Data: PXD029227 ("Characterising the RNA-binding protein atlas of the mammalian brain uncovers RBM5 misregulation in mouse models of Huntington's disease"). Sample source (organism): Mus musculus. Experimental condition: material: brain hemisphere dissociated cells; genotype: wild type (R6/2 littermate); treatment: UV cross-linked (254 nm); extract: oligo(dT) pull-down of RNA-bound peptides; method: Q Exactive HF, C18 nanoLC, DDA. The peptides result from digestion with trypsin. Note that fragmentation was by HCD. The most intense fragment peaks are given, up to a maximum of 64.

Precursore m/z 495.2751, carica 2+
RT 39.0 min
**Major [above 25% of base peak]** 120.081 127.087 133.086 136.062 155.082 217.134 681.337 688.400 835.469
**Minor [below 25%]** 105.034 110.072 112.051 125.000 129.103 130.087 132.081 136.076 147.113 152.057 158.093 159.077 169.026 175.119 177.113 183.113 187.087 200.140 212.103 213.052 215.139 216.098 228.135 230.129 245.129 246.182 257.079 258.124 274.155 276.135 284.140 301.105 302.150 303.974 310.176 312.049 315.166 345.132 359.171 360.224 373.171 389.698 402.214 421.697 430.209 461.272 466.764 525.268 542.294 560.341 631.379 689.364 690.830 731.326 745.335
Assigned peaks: none made
Ranked matches: unidentified
Measured neutral mass: 988.536 Da